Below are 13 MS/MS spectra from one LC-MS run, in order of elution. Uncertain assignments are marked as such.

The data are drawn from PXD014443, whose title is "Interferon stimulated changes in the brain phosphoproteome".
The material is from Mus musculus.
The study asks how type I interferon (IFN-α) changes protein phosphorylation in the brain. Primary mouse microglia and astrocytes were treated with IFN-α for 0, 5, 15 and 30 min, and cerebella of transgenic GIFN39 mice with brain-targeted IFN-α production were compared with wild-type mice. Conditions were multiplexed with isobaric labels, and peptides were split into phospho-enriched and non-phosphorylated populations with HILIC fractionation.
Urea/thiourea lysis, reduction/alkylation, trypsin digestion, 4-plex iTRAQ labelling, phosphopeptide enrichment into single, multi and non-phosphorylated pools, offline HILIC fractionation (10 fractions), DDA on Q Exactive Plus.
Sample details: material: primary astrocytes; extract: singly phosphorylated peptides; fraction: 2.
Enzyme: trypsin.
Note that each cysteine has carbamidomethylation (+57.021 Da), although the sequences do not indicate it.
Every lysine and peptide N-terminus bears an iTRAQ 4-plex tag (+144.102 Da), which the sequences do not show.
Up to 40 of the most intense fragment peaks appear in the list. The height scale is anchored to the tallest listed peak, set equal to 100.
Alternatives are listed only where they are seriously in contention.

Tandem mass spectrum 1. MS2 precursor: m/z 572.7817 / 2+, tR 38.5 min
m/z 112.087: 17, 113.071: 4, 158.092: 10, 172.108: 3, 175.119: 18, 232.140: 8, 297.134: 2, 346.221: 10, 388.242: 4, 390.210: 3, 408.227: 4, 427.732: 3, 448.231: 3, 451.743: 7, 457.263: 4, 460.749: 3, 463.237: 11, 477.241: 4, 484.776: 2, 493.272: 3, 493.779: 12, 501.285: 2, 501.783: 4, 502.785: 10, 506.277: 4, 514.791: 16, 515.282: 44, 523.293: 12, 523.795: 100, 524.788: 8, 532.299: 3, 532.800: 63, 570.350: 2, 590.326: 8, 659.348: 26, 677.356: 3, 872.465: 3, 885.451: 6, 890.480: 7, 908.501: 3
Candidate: SRS[+79.9663]LSGTGR (prob. 95%); alternatively S[+79.9663]RSLSGTGR (prob. 5%)
Mods: phosphorylation on S3
Monoisotopic mass: 1143.5519 Da
Share of listed intensity explained: 46%
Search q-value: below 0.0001
Observed mass: 1143.549 Da
Residues whose order the peaks leave open: G6-G8
Fragment assignments (top candidate): 112.087 [immonium R-NH3], 158.092 [y1-NH3], 175.119 [y1], 232.140 [b1], 388.242 [b2], 390.210 [y4], 408.227 [b7-H3PO4++], 457.263 [b3-H3PO4], 477.241 [y5], 523.795 [p-H3PO4++], 570.350 [b4-H3PO4], 590.326 [y6], 659.348 [y7-H3PO4], 872.465 [b8-H3PO4]

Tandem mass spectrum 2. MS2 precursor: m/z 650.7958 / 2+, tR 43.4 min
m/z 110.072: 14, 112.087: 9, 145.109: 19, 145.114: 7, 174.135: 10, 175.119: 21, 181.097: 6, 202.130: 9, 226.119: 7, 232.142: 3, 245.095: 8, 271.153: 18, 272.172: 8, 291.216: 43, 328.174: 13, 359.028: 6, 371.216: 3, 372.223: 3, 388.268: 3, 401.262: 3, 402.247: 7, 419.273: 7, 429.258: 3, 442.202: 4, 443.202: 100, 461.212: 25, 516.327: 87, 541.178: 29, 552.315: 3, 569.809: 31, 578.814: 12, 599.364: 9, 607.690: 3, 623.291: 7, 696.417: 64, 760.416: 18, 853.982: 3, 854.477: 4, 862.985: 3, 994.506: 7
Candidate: GS[+79.9663]GDPM[+15.9949]PQK (prob. 99%)
Mods: phosphorylation on S2 and oxidation on M6
Monoisotopic mass: 1299.5774 Da
Share of listed intensity explained: 70%
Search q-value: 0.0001
Organism: Mus musculus
Observed mass: 1299.577 Da
Residues whose order the peaks leave open: S2-D4, P5-M6
Fragment assignments: 145.109 [cleaved tag], 174.135 [a1], 202.130 [b1], 226.119 [internal-PQ], 245.095 [internal-PM[+15.9949]], 271.153 [b2-H3PO4], 291.216 [y1], 328.174 [b3-H3PO4], 401.262 [y2-H2O], 402.247 [y2-NH3], 419.273 [y2], 443.202 [b4-H3PO4], 516.327 [y3], 541.178 [b4], 599.364 [y4-CH4SO], 696.417 [y5-CH4SO], 760.416 [y5]

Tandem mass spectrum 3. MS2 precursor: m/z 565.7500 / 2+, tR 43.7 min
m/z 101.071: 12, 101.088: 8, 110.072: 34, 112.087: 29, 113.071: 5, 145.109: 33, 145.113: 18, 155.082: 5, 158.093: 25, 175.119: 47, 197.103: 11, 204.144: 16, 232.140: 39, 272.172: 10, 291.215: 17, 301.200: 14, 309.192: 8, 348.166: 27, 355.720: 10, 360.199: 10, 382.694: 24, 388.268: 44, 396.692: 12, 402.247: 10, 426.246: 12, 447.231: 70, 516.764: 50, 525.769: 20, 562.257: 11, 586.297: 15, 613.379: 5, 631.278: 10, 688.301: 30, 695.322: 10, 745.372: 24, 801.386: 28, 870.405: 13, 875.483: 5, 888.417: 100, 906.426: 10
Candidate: SIGS[+79.9663]DSQGR (prob. 99%)
Mods: phosphorylation on S4
Monoisotopic mass: 1129.4887 Da
Share of listed intensity explained: 49%
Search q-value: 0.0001
Organism: Mus musculus
Observed mass: 1129.485 Da
Residues whose order the peaks leave open: I2-G3, Q7-G8
Fragment assignments: 101.071 [immonium Q], 112.087 [immonium R-NH3], 145.109 [cleaved tag], 158.093 [y1-NH3], 175.119 [y1], 204.144 [a1], 232.140 [b1], 360.199 [y3], 402.247 [b3], 447.231 [y4], 516.764 [p-H3PO4++], 562.257 [y5], 586.297 [b5-H3PO4], 631.278 [y6-H3PO4], 688.301 [y7-H3PO4], 801.386 [b7-H3PO4]

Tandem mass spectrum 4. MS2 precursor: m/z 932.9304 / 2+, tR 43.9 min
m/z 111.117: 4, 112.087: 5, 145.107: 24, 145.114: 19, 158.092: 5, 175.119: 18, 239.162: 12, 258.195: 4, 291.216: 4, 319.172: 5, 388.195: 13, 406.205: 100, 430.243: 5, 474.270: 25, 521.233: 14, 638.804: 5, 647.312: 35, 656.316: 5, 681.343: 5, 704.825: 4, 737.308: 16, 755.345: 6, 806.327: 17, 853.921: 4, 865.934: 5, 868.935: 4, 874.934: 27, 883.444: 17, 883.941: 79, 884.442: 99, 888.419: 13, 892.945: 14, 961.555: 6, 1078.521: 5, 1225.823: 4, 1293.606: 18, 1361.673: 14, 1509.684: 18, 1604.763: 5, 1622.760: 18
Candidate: ITDSQKS[+79.9663]SEDSGSR (prob. 85%); alternatively ITDSQKSS[+79.9663]EDSGSR (prob. 10%)
Mods: phosphorylation on S7
Monoisotopic mass: 1863.8455 Da
Share of listed intensity explained: 73%
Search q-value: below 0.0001
Organism: Mus musculus
Observed mass: 1863.846 Da
Residues whose order the peaks leave open: T2-D3, S4-K6, S8-E9, G12-S13
Fragment assignments (top candidate): 112.087 [immonium R-NH3], 158.092 [y1-NH3], 175.119 [y1], 258.195 [b1], 319.172 [y3], 388.195 [y4-H2O], 406.205 [y4], 474.270 [b3], 521.233 [y5], 647.312 [y11-H3PO4++], 681.343 [b10-H3PO4++], 704.825 [y12-H3PO4++], 737.308 [y7], 755.345 [y13-H3PO4++], 806.327 [y8-H3PO4], 883.941 [p-H3PO4++], 884.442 [p-H3PO4++ iso1], 961.555 [b6], 1078.521 [y9-H3PO4], 1293.606 [y11-H3PO4], 1361.673 [b10-H3PO4], 1509.684 [y13-H3PO4]

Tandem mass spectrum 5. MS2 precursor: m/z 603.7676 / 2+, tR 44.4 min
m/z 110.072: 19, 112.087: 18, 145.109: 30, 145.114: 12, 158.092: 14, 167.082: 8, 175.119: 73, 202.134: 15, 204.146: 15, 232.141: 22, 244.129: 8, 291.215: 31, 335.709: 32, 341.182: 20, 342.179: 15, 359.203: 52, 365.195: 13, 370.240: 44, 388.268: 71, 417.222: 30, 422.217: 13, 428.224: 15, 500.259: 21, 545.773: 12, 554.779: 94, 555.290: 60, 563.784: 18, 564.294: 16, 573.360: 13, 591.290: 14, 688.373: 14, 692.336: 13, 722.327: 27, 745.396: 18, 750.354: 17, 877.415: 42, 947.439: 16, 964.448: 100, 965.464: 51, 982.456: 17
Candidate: SGQTYS[+79.9663]PSR (prob. 98%)
Mods: phosphorylation on S6
Monoisotopic mass: 1205.5200 Da
Share of listed intensity explained: 43%
Organism: Mus musculus
Observed mass: 1205.521 Da
Residues whose order the peaks leave open: G2-Q3, T4-S6, P7-S8
Fragment assignments: 112.087 [immonium R-NH3], 145.109 [cleaved tag], 158.092 [y1-NH3], 175.119 [y1], 204.146 [a1], 232.141 [b1], 342.179 [y3-NH3], 359.203 [y3], 417.222 [b3], 428.224 [y4-H3PO4], 500.259 [b4-H2O], 554.779 [p-H3PO4++], 591.290 [y5-H3PO4], 692.336 [y6-H3PO4], 750.354 [b6-H3PO4], 877.415 [y8-H3PO4]

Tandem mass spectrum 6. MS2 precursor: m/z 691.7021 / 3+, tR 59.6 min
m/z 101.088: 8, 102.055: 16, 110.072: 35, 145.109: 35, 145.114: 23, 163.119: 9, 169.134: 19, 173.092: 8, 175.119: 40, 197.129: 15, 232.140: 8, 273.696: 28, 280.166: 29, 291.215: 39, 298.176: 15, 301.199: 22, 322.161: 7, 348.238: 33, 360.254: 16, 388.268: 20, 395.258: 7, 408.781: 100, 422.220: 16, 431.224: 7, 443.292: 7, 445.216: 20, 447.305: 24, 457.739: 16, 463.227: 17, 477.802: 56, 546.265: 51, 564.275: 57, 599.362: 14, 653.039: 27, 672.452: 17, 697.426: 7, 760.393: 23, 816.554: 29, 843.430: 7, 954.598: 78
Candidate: SSGSTPVTAASS[+79.9663]PKVGK (prob. 95%)
Mods: phosphorylation on S12
Monoisotopic mass: 2072.0880 Da
Share of listed intensity explained: 55%
Organism: Mus musculus
Observed mass: 2072.084 Da
Residues whose order the peaks leave open: S2-S4, P6-V7, T8-S12
Fragment assignments: 145.109 [cleaved tag], 169.134 [internal-PV-CO], 173.092 [internal-TA], 197.129 [internal-PV], 232.140 [b1], 280.166 [internal-TPV-H2O], 291.215 [y1], 298.176 [internal-TPV], 348.238 [y2], 360.254 [y4++], 408.781 [y5++], 443.292 [y6-H3PO4++], 445.216 [b4-H2O], 447.305 [y3], 463.227 [b4], 546.265 [b5-H2O], 564.275 [b5], 760.393 [b7], 816.554 [y5], 843.430 [b8-H2O]

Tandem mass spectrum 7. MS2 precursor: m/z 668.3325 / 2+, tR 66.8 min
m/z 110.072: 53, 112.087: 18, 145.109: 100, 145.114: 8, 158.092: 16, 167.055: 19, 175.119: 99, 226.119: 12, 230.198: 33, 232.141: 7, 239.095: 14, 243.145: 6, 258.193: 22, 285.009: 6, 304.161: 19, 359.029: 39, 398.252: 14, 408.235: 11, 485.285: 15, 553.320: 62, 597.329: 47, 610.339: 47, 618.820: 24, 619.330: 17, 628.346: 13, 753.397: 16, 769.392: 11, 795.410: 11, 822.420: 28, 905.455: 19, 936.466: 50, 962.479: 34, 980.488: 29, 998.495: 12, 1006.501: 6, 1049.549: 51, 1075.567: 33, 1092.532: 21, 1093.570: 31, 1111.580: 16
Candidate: LGTS[+79.9663]AEGAHLR (prob. 80%); alternatively LGT[+79.9663]SAEGAHLR (prob. 20%)
Organism: Mus musculus
Observed mass: 1334.650 Da
Fragment assignments (top candidate): 110.072 [immonium H], 112.087 [immonium R-NH3], 145.109 [cleaved tag], 158.092 [y1-NH3], 175.119 [y1], 230.198 [a1], 258.193 [b1], 398.252 [b3-H2O], 408.235 [y3-NH3], 485.285 [b4-H3PO4], 553.320 [y5], 619.330 [p-H3PO4++], 753.397 [y7], 822.420 [y8-H3PO4], 980.488 [y10-H3PO4]

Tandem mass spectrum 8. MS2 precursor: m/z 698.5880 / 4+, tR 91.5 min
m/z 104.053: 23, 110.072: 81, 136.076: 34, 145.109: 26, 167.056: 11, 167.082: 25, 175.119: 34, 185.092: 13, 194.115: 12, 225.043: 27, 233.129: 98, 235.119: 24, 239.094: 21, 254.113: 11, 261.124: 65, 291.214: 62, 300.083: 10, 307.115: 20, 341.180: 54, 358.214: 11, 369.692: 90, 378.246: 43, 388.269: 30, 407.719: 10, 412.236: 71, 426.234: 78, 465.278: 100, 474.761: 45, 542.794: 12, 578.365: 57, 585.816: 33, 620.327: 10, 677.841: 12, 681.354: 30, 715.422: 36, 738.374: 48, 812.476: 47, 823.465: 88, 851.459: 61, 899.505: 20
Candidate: RHQDGLPYIDDS[+79.9663]PSSSPHLSSK (prob. 85%); alternatively RHQDGLPYIDDSPSS[+79.9663]SPHLSSK (prob. 5%)
Mods: phosphorylation on S12
Monoisotopic mass: 2790.3218 Da
Share of listed intensity explained: 82%
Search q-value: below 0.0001
Organism: Mus musculus
Observed mass: 2790.323 Da
Residues whose order the peaks leave open: R1-D4, Y8-S12, P13-S15
Fragment assignments (top candidate): 110.072 [immonium H], 136.076 [immonium Y], 145.109 [cleaved tag], 167.082 [internal-PS-H2O], 185.092 [internal-PS], 233.129 [internal-PY-CO], 235.119 [internal-PH], 261.124 [internal-PY], 291.214 [y1], 341.180 [b4++], 358.214 [y5++], 369.692 [b5++], 378.246 [y2], 426.234 [b6++], 465.278 [y3], 474.761 [b7++], 578.365 [y4], 585.816 [y10++], 620.327 [y11-H3PO4++], 677.841 [y12-H3PO4++], 681.354 [b4], 715.422 [y5], 738.374 [b5], 812.476 [y6], 823.465 [a6], 851.459 [b6], 899.505 [y7]

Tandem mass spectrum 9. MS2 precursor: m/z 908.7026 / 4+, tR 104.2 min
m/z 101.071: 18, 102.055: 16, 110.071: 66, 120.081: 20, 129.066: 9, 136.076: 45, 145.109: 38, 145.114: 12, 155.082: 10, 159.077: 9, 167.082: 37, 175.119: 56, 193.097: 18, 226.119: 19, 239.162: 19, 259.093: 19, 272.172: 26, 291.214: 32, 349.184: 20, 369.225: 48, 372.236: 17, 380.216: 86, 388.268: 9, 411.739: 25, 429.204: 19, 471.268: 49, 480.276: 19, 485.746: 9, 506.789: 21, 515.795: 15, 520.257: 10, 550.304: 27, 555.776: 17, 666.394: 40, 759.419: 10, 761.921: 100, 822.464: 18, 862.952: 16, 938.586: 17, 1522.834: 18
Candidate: KAS[+79.9663]SDLSASTGYEEISDPTQEEKPSLPPR (prob. 50%); alternatively KASS[+79.9663]DLSASTGYEEISDPTQEEKPSLPPR (prob. 40%)
Organism: Mus musculus
Observed mass: 3630.781 Da
Fragment assignments (top candidate): 101.071 [immonium Q], 102.055 [immonium E], 136.076 [immonium Y], 145.109 [cleaved tag], 159.077 [internal-SA], 175.119 [y1], 259.093 [internal-EE], 272.172 [y2], 369.225 [y3], 380.216 [b5-H3PO4++], 429.204 [b5++], 480.276 [b7-H3PO4++], 485.746 [b6++], 515.795 [b8-H3PO4++], 520.257 [b7-H2O++], 555.776 [b8-H2O++], 666.394 [y6], 759.419 [b5-H3PO4], 761.921 [y12++], 862.952 [y14++], 938.586 [y7], 1522.834 [y12]

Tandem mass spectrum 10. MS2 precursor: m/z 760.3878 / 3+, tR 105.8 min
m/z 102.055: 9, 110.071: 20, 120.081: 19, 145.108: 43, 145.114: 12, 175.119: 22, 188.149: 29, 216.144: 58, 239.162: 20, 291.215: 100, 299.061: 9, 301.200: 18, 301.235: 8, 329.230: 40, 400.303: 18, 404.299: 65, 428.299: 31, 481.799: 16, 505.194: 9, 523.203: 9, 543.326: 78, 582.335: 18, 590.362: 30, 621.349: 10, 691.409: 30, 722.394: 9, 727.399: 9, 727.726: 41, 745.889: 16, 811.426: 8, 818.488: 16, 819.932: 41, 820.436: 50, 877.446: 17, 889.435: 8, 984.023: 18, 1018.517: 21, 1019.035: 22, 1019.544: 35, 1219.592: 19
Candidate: ALVDFKSNS[+79.9663]EETGELK (prob. 95%)
Mods: phosphorylation on S9
Monoisotopic mass: 2278.1459 Da
Share of listed intensity explained: 77%
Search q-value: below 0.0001
Organism: Mus musculus
Observed mass: 2278.142 Da
Residues whose order the peaks leave open: F5-K6, S7-N8, S9-E11, G13-E14
Fragment assignments: 102.055 [immonium E], 120.081 [immonium F], 145.108 [cleaved tag], 188.149 [a1], 216.144 [b1], 291.215 [y1], 301.235 [a2], 329.230 [b2], 400.303 [a3], 404.299 [y2], 428.299 [b3], 481.799 [b6++], 543.326 [b4], 582.335 [b8++], 590.362 [y4], 621.349 [internal-FKSN], 691.409 [y5], 727.726 [p-H3PO4+++], 745.889 [b11-H3PO4++], 819.932 [y12-H3PO4++], 820.436 [y12-H3PO4++ iso1], 877.446 [y13-H3PO4++], 1018.517 [y8-H3PO4], 1219.592 [y10-H3PO4]

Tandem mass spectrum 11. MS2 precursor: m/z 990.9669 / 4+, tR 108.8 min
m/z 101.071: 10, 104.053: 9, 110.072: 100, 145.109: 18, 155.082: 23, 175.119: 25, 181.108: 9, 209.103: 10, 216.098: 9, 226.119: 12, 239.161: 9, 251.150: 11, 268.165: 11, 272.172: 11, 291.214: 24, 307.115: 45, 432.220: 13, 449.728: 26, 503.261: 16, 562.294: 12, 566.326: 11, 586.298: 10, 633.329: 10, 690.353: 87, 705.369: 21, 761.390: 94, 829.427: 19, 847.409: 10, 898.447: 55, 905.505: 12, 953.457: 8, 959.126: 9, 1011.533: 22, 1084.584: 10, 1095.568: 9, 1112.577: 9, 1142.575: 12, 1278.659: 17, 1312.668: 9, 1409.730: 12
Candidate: RLEAENGPTPS[+79.9663]PGRS[+79.9663]PLDSQASPGLMLHAGAATSQR (prob. 30%); alternatively RLEAENGPTPS[+79.9663]PGRSPLDSQAS[+79.9663]PGLMLHAGAATSQR (prob. 25%); alternatively RLEAENGPTPSPGRS[+79.9663]PLDSQAS[+79.9663]PGLMLHAGAATSQR (prob. 15%); alternatively RLEAENGPTPS[+79.9663]PGRSPLDS[+79.9663]QASPGLMLHAGAATSQR (prob. 10%); alternatively other (prob. 20%)
Observed mass: 3959.838 Da
Fragment assignments (top candidate): 101.071 [immonium Q], 104.053 [immonium M], 110.072 [immonium H], 145.109 [cleaved tag], 155.082 [internal-GP], 175.119 [y1], 181.108 [internal-HA-CO], 209.103 [internal-HA], 216.098 [internal-SQ], 251.150 [internal-LH], 268.165 [internal-PGL], 272.172 [b3++], 449.728 [y9++], 562.294 [y5], 633.329 [y6], 690.353 [y7], 705.369 [y14++], 761.390 [y8], 898.447 [y9], 1011.533 [b8], 1084.584 [a9], 1112.577 [b9], 1142.575 [y11], 1278.659 [b11-H3PO4], 1312.668 [y13], 1409.730 [y14]

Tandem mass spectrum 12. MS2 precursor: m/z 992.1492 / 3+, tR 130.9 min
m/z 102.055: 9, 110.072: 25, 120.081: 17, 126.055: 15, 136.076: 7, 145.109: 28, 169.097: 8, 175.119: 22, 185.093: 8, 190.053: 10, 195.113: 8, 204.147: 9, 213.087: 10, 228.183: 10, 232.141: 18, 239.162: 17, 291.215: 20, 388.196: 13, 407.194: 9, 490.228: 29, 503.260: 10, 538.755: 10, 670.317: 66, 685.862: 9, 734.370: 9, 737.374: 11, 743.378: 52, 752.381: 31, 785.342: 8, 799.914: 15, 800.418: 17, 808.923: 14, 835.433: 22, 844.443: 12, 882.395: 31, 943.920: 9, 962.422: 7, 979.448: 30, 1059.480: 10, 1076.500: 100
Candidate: SSS[+79.9663]TGNLLDKDDLALPPPDYGTSSR (prob. 45%); alternatively SS[+79.9663]STGNLLDKDDLALPPPDYGTSSR (prob. 25%); alternatively SSST[+79.9663]GNLLDKDDLALPPPDYGTSSR (prob. 10%); alternatively S[+79.9663]SSTGNLLDKDDLALPPPDYGTSSR (prob. 5%)
Organism: Mus musculus
Observed mass: 2973.426 Da
Fragment assignments (top candidate): 136.076 [immonium Y], 145.109 [cleaved tag], 175.119 [y1], 185.093 [internal-PD-CO], 195.113 [internal-PP], 204.147 [a1], 213.087 [internal-PD], 232.141 [b1], 388.196 [b3-H3PO4], 407.194 [internal-PPPD], 490.228 [y9++], 503.260 [internal-DKD], 538.755 [y10++], 670.317 [y6], 752.381 [b12-H3PO4++], 785.342 [y7], 808.923 [b13-H3PO4++], 844.443 [b14-H3PO4++], 882.395 [y8], 962.422 [y9-NH3], 979.448 [y9], 1059.480 [y10-NH3], 1076.500 [y10]

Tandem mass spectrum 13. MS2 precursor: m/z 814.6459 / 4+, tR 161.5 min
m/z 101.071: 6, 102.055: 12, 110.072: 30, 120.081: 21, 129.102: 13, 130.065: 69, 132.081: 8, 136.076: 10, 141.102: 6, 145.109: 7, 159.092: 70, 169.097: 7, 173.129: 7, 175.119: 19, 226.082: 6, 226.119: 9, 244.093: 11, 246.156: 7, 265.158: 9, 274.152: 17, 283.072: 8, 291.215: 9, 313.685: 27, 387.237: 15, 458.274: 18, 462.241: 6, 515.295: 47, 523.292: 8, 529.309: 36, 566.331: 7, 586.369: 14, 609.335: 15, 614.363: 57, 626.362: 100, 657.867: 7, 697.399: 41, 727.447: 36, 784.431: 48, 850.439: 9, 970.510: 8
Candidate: ELAGVLPQVHGS[+79.9663]WESLNEDWSAPPASVR (prob. 70%); alternatively ELAGVLPQVHGSWES[+79.9663]LNEDWSAPPASVR (prob. 15%)
Organism: Mus musculus
Observed mass: 3254.554 Da
Fragment assignments (top candidate): 101.071 [immonium Q], 102.055 [immonium E], 110.072 [immonium H], 141.102 [internal-AP-CO], 145.109 [cleaved tag], 159.092 [immonium W], 169.097 [internal-AP], 175.119 [y1], 226.082 [internal-NE-H2O], 226.119 [internal-PQ], 244.093 [internal-NE], 246.156 [a1], 265.158 [y5++], 274.152 [b1], 313.685 [y6++], 387.237 [b2], 458.274 [b3], 515.295 [b4], 529.309 [y5], 586.369 [a5], 609.335 [y6-NH3], 614.363 [b5], 626.362 [y6], 657.867 [b12-H3PO4++], 697.399 [y7], 727.447 [b6], 784.431 [y8], 970.510 [y9]